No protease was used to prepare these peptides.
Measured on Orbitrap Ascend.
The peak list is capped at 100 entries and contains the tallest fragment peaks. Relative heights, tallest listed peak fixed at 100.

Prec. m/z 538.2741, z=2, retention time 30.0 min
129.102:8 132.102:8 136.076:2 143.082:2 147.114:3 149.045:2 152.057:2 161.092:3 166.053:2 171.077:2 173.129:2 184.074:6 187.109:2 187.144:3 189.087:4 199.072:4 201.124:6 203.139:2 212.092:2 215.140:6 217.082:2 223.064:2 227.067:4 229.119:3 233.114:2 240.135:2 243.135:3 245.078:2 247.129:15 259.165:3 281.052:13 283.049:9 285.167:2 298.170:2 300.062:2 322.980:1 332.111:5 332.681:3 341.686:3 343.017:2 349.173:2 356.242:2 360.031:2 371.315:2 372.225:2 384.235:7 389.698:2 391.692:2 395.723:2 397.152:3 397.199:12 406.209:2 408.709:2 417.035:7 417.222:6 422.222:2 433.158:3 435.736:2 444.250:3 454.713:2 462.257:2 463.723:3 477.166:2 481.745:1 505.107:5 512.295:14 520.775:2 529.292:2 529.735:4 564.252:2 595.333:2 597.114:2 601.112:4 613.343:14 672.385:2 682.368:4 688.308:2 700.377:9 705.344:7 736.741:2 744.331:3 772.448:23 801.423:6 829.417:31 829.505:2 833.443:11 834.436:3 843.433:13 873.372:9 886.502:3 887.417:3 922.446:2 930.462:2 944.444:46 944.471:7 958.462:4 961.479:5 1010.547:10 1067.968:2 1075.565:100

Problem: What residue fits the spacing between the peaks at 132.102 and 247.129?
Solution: The step is 115.027; aspartate (D) has residue mass 115.027 and matches it.

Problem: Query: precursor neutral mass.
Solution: Mass (neutral) 1074.534 Da, computed as (m/z − 1.00728) × 2.

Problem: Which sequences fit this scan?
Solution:
#1 RQVQTSEDL (confidence 0.99)

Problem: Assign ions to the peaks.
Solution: y1 at 132.102 | y2 at 247.129 | y5 at 564.252 | b2 at 285.167 | b3 at 384.235 | b4 at 512.295 | b5 at 613.343 | b6 at 700.377 | b7 at 829.417 | b8 at 944.444 | y2-H2O at 229.119 | b5-H2O at 595.333 | b5-H2O++ at 298.170 | b6-H2O at 682.368 | b6-H2O++ at 341.686 | b7-H2O++ at 406.209 | b8-H2O++ at 463.723 | a3 at 356.242 | a6 at 672.385 | a7 at 801.423 | int. SED at 332.111 | int. TSED at 433.158

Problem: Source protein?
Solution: Ran-binding protein 6 (RANBP6, O60518), residues 1074 to 1082.

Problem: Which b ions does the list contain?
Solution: b2, b3, b4, b5, b6, b7 and b8.

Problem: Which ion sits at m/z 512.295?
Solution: m/z 512.295 is due to b4, that is, the first 4 residues (RQVQ), charge 1+.